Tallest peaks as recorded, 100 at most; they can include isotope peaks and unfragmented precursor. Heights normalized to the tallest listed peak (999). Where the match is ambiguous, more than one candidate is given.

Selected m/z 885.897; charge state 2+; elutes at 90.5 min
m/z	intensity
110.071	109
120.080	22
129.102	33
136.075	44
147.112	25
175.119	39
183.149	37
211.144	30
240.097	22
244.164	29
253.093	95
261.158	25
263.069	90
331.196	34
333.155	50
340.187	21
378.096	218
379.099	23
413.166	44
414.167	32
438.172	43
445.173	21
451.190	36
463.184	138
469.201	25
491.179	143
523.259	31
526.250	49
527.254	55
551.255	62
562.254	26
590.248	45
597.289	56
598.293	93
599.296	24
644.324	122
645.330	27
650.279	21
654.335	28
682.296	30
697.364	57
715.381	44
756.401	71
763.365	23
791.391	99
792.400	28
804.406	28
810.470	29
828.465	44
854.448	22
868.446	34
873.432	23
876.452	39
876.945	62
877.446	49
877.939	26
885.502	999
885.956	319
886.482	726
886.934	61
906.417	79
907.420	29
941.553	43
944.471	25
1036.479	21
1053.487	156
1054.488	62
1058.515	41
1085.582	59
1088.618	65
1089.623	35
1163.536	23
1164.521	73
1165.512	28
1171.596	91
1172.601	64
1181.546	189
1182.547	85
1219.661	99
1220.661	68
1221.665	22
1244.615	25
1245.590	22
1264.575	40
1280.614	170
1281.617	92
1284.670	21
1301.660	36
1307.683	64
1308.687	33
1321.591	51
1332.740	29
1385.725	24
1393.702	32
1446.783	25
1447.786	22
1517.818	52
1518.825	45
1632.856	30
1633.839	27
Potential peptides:
  M(+15.99)DDIVQFDFPTDSPK, firm
Elemental formula: C78H115N17O28S | Calculated mass: 1769.7818 Da | Bonds covered: 11 of 14 | Source protein: Cell division protein FtsZ (ftsZ, A0A412YLW5) | Position in protein: 1-15 | Observed mass: 1769.779 Da
Labelled peaks: Imm-F = 120.080, y1-H2O = 129.102, y1 = 147.112, y2 = 244.164, b2 = 263.069, y3 = 331.196, b3 = 378.096, b3 13C = 379.099, a4 = 463.184, b4 = 491.179, b5-CH4SO = 526.250, a5 = 562.254, b5 = 590.248, y6 = 644.324, y6 13C = 645.330, y7 = 791.391, y7 13C = 792.400, y8 = 906.417, y8 13C = 907.420, y9 = 1053.487, y9 13C = 1054.488, y10-H2O = 1163.536, y10-NH3 = 1164.521, y10 = 1181.546, y10 13C = 1182.547, y11 = 1280.614, y11 13C = 1281.617, y12 = 1393.702
Looks chimeric with: HDANIMFLIQQANVR (2+, m/z 885.46): y1 = 175.119, b2 = 253.093, b4 = 438.172, b5 = 551.255, b6 = 682.296, y6 = 715.381, y7 = 828.465, y8 = 941.553, y9 = 1088.618, y10 = 1219.661, y11 = 1332.740, y12 = 1446.783, y13 = 1517.818, y14 = 1632.856

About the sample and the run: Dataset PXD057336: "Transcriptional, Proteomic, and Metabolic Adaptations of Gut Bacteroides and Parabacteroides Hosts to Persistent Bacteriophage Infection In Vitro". The proteins were cleaved with trypsin. Tandem mass spectra were obtained on Orbitrap Exploris 480 by means of HCD fragmentation.